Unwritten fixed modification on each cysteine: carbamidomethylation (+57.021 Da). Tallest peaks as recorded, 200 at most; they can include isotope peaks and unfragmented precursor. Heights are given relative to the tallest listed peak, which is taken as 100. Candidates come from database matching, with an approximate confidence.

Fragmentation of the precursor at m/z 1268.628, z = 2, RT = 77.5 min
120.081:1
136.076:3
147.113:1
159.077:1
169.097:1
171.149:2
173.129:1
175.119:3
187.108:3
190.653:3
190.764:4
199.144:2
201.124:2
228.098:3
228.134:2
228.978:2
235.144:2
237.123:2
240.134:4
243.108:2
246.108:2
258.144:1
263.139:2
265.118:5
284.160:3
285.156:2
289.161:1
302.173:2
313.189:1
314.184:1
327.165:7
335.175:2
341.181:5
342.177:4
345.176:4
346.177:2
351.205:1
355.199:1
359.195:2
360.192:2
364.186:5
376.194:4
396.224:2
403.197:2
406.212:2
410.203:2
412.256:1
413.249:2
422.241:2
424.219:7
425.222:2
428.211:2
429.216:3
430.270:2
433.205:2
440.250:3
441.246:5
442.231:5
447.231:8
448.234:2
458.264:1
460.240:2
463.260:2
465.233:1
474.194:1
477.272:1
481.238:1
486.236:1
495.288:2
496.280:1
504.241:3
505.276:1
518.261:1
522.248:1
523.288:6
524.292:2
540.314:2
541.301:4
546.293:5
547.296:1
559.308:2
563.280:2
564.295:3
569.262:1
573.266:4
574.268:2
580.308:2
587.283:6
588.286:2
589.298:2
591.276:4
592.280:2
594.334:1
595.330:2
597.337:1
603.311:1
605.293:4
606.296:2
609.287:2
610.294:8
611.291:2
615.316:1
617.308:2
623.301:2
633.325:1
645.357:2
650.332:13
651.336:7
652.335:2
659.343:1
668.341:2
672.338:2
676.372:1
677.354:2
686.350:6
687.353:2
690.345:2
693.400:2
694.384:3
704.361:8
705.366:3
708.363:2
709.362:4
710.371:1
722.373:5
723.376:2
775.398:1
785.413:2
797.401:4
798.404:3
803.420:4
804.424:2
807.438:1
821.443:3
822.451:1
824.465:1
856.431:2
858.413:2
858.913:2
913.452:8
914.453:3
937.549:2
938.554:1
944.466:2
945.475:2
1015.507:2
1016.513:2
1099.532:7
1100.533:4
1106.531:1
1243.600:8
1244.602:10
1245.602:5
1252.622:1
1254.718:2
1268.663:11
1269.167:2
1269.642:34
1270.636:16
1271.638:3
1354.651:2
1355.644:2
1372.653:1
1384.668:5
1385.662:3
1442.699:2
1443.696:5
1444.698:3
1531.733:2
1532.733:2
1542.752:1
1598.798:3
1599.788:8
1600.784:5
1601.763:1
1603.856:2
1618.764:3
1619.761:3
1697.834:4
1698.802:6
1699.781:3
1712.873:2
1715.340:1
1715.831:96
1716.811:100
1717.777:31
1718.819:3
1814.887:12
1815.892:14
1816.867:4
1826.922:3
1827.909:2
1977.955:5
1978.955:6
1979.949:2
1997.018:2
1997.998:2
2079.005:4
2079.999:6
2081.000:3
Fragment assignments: imm(F) = 120.08; imm(Y) = 136.08; y1 = 147.11; b2-H2O = 169.10; b2 = 187.11; b3-H2O = 240.13; b3 = 258.14; VPS internal = 284.16; SIT internal = 302.17; b4-H2O = 327.17; b4 = 345.18; SASI internal = 359.20; YVP internal = 360.19; y4-H2O = 429.22; a5 = 430.27; b5-H2O = 440.25; y4 = 447.23; y4 13C = 448.23; b5 = 458.26; ITYV internal = 477.27; b6-H2O = 541.30; b6 = 559.31; y5 = 610.29; a7 = 694.38; b7-H2O = 704.36; b7-H2O 13C = 705.37; y6 = 709.36; y6 13C = 710.37; b7 = 722.37; b7 13C = 723.38; b8-H2O = 803.42; b8-H2O 13C = 804.42; b8 = 821.44; b8 13C = 822.45; y7 = 856.43; y15^2+ = 858.41; y15^2+ 13C = 858.91; y8 = 913.45; y8 13C = 914.45; y9 = 1099.53; y9 13C = 1100.53; y11-NH3 = 1252.62; y12 = 1384.67; y12 13C = 1385.66; y13 = 1531.73; y13 13C = 1532.73; y14-NH3 = 1601.76; y14 = 1618.76; y14 13C = 1619.76; y15-H2O = 1697.83; y15-NH3 = 1698.80; y15 = 1715.83; y16 = 1814.89; y16 13C = 1815.89; y17 = 1977.96; y17 13C = 1978.96; y17 13C2 = 1979.95; y18 = 2079.01; y18 13C = 2080.00; y18 13C2 = 2081.00
Best candidate: VSASITYVPSFDGLWGFVYAS(+27.99)NK
Conf.: 0.85
Modified residues: formylation on S21
Calculated mass: 2535.2322 Da
Explained intensity: 37%
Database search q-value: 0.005
Measured neutral mass: 2535.241 Da

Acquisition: Experimental condition: organism: Metallosphaera javensis and Candidatus Micrarchaeota ARM-1; material: whole cells; treatment: co-culture with symbiont ARM-1. The peptides result from digestion with trypsin. Acquisition: HCD on Orbitrap Exploris 480.